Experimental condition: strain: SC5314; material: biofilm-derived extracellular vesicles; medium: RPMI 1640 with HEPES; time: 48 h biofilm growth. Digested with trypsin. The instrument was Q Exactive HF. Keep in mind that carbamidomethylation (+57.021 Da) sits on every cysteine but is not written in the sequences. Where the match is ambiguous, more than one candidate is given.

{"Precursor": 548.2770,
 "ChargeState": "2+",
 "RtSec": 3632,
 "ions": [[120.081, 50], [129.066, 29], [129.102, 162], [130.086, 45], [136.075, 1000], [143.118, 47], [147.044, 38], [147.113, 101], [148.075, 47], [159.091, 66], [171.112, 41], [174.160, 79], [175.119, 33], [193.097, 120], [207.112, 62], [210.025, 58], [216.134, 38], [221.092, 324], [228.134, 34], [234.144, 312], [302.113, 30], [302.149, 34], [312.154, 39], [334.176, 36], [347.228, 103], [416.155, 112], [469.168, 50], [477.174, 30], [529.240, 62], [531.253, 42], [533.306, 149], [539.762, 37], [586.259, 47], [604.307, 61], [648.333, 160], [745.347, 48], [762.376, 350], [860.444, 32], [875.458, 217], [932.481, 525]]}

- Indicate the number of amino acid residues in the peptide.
  It contains 9 residues.

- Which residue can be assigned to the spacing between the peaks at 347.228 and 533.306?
  The step is 186.078; tryptophan (W) has residue mass 186.079 and matches it.

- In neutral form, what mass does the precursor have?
  It is 1094.539 Da, since (m/z − 1.00728) × 2 gives that value.

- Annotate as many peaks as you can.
  147.11 → y1
234.14 → y2
347.23 → y3
533.31 → y4
648.33 → y5
762.38 → y6
875.46 → y7
932.48 → y8
221.09 → b2
334.18 → b3
129.10 → y1-H2O
130.09 → y1-NH3
216.13 → y2-H2O
745.35 → y6-NH3
193.10 → a2
539.76 → prec-NH3++
143.12 → internal GL-CO
171.11 → internal GL
228.13 → internal LN
302.11 → internal DW
416.16 → internal NDW
529.24 → internal LNDW
136.08 → imm. Y
159.09 → imm. W

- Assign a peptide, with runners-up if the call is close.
  1. YGLNDWISK	99%

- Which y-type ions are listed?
  y1, y2, y3, y4, y5, y6, y7 and y8.

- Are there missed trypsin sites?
  No missed sites.

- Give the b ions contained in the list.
  b2 and b3.